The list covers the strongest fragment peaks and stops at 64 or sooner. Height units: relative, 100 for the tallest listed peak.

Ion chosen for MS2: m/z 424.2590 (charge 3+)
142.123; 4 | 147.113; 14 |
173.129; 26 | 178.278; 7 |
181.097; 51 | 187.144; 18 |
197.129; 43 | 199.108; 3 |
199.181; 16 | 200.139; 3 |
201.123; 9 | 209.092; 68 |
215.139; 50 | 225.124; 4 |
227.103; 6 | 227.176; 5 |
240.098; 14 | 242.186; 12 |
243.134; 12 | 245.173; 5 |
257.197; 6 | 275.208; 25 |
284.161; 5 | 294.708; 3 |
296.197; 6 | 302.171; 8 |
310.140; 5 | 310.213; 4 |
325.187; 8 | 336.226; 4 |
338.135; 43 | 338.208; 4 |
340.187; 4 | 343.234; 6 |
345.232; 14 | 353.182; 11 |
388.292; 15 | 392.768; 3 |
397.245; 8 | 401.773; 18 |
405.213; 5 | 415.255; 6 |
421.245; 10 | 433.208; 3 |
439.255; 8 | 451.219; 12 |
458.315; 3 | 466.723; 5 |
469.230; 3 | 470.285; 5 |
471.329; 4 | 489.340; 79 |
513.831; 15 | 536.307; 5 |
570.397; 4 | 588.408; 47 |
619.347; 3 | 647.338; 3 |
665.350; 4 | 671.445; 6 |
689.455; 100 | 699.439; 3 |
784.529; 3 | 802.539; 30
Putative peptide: EPEIITVTLKK (prob. 99%)
Monoisotopic mass: 1269.7544 Da
Precursor mass error: +0.6 ppm
Precursor neutral mass: 1269.755 Da
Order taken from the database: E1-P2
Peak labels:
ion	m/z
y1 +K	147.113
y2 +K	275.208
y3 +L	388.292
y4 +T	489.340
y4 2+	245.173
y5 +V	588.408
y5 2+	294.708
y6 +T	689.455
y6 2+	345.232
y7 +I	802.539
y7 2+	401.773
y8 2+ +I	458.315
b2 +EP	227.103
b4 +EI	469.230
y2-H2O	257.197
y4-H2O	471.329
y5-H2O	570.397
y6-H2O	671.445
y6-H2O 2+	336.226
y7-H2O	784.529
y7-H2O 2+	392.768
y9-H2O 2+	513.831
b2-H2O	209.092
b3-H2O	338.135
b4-H2O	451.219
b6-H2O	665.350
a2	199.108
int(TV-CO)	173.129
int(IT-CO)	187.144
int(IT-H2O)	197.129
int(II-CO)	199.181
int(TV)	201.123
int(IT)	215.139
int(EI-H2O)	225.124
int(II)	227.176
int(LK)	242.186
int(EI)	243.134
int(TVT-H2O)	284.161
int(TVT)	302.171
int(PEI)	340.187
int(TLK)	343.234
int(ITVT)	415.255

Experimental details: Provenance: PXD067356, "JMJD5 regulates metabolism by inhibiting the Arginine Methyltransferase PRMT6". Organisms in this study: Homo sapiens and Mus musculus. PAC digest on HILIC beads (KingFisher) with trypsin; nanoLC on 25 cm Aurora C18 column, 70 min gradient; Orbitrap Fusion Lumos, DIA mode (45 windows). The sample: genotype: JMJD5 wild type. Protease used: trypsin. MS instrument: Orbitrap Fusion Lumos | fragmentation: HCD.